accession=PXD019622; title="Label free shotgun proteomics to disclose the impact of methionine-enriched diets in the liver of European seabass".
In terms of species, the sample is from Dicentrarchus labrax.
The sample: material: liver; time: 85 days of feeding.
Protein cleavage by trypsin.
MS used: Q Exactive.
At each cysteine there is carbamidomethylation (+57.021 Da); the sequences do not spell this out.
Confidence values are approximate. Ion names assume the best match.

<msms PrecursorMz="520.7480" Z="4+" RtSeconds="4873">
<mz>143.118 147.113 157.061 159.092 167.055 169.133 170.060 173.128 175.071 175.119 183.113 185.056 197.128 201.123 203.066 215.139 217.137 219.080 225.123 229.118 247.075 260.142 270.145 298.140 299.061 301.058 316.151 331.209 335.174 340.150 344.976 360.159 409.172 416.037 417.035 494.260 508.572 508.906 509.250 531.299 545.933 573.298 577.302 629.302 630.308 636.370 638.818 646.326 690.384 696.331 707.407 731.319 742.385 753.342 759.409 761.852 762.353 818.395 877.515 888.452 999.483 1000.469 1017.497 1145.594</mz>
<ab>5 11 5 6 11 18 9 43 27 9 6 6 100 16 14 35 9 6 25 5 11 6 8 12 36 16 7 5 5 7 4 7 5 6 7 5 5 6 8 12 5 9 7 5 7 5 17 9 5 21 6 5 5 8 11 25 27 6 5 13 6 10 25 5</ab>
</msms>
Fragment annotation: 147.113: y1; 215.139: a2; 225.123: b2-H2O; 298.140: int. LDS-H2O; 316.151: int. LDS; 340.150: b3-H2O; 360.159: int. LMD; 509.250: y8++; 531.299: y4; 545.933: y13+++; 573.298: y9++; 629.302: y5-NH3; 630.308: y10-NH3++; 638.818: y10++; 646.326: y5; 696.331: y11++; 742.385: y6-NH3; 753.342: y12-NH3++; 759.409: y6; 761.852: y12++; 762.353: y12++ isotope; 818.395: y13++; 888.452: y7; 999.483: y8-H2O; 1000.469: y8-NH3; 1017.497: y8; 1145.594: y9
Plausible peptides:
1) ELDSLMDMKEELDRNNK, 99%
Formula: C84H142N24O33S2 | Explained intensity: 43% | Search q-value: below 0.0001 | Protein match: Myosin-9 (LOC127357124, A0A8C4IEE6) | Species: Dicentrarchus labrax | Precursor neutral mass: 2078.963 Da | Residues the ladder does not order: E1-S4, R14-N16